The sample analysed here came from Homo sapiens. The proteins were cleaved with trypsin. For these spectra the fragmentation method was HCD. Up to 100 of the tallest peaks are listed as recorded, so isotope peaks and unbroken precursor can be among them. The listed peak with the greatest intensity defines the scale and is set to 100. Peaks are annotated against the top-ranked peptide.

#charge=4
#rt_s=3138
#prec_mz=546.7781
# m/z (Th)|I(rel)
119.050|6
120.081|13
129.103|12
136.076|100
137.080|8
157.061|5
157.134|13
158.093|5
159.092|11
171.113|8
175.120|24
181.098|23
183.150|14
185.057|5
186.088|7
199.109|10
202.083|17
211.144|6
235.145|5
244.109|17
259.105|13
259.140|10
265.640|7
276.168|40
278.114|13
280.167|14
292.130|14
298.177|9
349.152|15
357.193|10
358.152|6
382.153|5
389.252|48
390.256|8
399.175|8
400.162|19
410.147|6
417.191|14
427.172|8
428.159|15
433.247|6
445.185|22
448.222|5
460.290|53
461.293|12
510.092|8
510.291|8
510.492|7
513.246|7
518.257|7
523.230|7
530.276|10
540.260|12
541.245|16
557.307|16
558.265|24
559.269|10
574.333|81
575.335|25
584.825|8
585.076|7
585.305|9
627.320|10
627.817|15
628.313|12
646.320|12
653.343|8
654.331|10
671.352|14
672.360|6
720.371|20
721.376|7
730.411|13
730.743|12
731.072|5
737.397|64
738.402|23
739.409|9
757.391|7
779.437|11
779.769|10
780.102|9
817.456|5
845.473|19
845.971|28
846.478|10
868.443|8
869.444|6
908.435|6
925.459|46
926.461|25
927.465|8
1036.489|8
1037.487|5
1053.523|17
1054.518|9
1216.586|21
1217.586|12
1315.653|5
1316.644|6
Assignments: 136.076 = immonium Y | 137.080 = immonium Y isotope | 158.093 = y1-NH3 | 159.092 = immonium W | 171.113 = internal PT-CO | 175.120 = y1 | 181.098 = internal PT-H2O | 183.150 = internal LP-CO | 185.057 = b2-NH3 | 186.088 = internal QG | 199.109 = internal PT | 202.083 = b2 | 211.144 = internal LP | 244.109 = internal GW | 259.105 = b3 | 259.140 = y2-NH3 | 276.168 = y2 | 278.114 = internal YN | 280.167 = internal PTV-H2O | 292.130 = internal YQ | 298.177 = internal PTV | 349.152 = internal YQG | 357.193 = internal GWI | 358.152 = internal NGW | 389.252 = y3 | 390.256 = y3 isotope | 417.191 = a4 | 427.172 = b4-H2O | 428.159 = b4-NH3 | 445.185 = b4 | 448.222 = internal VYQG | 460.290 = y4 | 461.293 = y4 isotope | 518.257 = y9-H2O++ | 530.276 = a5 | 540.260 = b5-H2O | 541.245 = b5-NH3 | 557.307 = y5-NH3 | 558.265 = b5 | 559.269 = b5 isotope | 574.333 = y5 | 575.335 = y5 isotope | 646.320 = internal PTVYQG | 653.343 = b6-H2O | 654.331 = b6-NH3 | 671.352 = b6 | 672.360 = b6 isotope | 720.371 = y6-NH3 | 721.376 = y6-NH3 isotope | 737.397 = y6 | 738.402 = y6 isotope | 739.409 = y6 2nd isotope | 868.443 = y7 | 869.444 = y7 isotope | 908.435 = y8-NH3 | 925.459 = y8 | 926.461 = y8 isotope | 927.465 = y8 2nd isotope | 1036.489 = y9-NH3 | 1037.487 = y9-NH3 isotope | 1053.523 = y9 | 1054.518 = y9 isotope | 1216.586 = y10 | 1217.586 = y10 isotope | 1315.653 = y11
Shortlist:
  SNGWILPTVYQGMYNAITR: firm
Formula: C99H150N26O28S
Mass error: -0.0 ppm
Intensity explained: 77%
Protein match: Aldo-keto reductase family 7 member A3 (AKR7A3, O95154)
Residues: 159-177
Organism: Homo sapiens